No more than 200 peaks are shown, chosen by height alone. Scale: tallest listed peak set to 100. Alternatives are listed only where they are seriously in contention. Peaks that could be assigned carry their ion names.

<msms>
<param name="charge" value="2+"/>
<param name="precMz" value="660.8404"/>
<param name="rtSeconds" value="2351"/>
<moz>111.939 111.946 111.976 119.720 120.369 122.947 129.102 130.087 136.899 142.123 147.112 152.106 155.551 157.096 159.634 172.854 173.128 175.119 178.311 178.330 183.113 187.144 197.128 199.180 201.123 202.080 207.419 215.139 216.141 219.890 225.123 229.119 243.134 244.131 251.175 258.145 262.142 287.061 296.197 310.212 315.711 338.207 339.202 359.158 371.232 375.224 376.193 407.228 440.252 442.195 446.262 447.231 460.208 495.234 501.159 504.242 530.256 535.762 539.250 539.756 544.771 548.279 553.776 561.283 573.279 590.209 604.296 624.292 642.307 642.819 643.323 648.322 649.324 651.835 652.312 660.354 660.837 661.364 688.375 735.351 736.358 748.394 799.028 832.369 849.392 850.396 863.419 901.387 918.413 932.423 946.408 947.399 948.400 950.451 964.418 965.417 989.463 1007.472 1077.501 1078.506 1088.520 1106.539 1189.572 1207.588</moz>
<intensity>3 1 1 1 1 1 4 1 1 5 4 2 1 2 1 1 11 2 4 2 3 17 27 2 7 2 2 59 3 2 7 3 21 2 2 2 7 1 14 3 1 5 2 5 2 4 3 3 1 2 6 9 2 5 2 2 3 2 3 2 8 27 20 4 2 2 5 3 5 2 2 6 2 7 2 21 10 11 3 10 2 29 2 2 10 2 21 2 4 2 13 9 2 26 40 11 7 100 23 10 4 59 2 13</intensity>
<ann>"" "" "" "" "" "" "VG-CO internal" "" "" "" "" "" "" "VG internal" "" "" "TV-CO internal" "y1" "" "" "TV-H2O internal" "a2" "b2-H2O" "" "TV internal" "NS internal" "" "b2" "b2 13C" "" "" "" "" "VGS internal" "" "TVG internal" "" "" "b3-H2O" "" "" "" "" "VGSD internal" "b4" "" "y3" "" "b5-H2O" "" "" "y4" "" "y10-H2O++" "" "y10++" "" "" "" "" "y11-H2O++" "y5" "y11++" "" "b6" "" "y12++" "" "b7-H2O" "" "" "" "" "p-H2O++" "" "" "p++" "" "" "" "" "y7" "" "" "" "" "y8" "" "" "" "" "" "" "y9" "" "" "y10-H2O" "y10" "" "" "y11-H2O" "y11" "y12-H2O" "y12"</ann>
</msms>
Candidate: ITVGSDSLTANSR
ID confidence: secure
Modifications: none
Calculated mass: 1319.6681 Da
Bond coverage: 10 of 12
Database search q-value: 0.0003

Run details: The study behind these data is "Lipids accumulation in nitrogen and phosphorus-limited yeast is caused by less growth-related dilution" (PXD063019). Organisms in this study: Yarrowia lipolytica and Rhodotorula toruloides. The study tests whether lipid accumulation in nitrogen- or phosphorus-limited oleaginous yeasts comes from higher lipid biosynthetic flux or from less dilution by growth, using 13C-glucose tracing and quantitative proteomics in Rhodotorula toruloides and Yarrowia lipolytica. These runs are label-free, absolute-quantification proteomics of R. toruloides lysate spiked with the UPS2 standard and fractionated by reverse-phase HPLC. Sample details: strain: IFO0880; material: cells; method: label-free data-dependent acquisition, Orbitrap Fusion Lumos. The proteins were cleaved with trypsin. Frag. method: HCD.